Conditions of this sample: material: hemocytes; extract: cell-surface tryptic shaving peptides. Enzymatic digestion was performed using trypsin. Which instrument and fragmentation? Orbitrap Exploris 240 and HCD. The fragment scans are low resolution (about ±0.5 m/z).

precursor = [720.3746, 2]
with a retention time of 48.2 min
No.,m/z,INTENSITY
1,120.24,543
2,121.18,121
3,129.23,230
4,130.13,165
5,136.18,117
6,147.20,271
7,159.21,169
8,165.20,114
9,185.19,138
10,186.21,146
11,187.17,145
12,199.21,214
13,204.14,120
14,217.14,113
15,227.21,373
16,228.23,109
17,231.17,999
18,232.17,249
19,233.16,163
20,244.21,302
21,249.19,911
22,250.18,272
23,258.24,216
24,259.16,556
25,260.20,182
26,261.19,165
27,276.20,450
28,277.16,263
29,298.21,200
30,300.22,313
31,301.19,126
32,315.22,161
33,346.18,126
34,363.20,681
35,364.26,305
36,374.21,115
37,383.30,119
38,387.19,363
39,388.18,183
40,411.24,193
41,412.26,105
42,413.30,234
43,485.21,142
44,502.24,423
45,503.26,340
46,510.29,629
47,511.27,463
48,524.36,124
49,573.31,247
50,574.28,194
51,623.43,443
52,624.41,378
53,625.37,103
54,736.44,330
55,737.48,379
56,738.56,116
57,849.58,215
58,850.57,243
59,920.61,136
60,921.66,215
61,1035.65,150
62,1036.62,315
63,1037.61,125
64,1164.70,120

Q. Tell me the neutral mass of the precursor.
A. The neutral mass is 1438.735 Da, from (m/z − 1.00728) × 2.

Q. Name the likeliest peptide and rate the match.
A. EFQDALLLFSEK [99%]

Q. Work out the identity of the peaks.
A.
y1+ 147.20
y2+ 276.20
y3+ 363.20
y4+ 510.29
y5+ 623.43
y6+ 736.44
y7+ 849.58
y8+ 920.61
y9+ 1035.65
b2+ 277.16
b10+ 1164.70
y1-H2O+ 129.23
y2-H2O+ 258.24
y3-NH3+ 346.18
b2-H2O+ 259.16
b3-H2O+ 387.19
b4-H2O+ 502.24
b5-H2O+ 573.31
a2+ 249.19
imm. F 120.24

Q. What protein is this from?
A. Heat shock protein 60A (409384, A0A7M7R753), residues 233 to 244.

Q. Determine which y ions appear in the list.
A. y1, y2, y3, y4, y5, y6, y7, y8 and y9.

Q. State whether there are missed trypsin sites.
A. It has none.

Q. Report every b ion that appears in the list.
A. b2 and b10.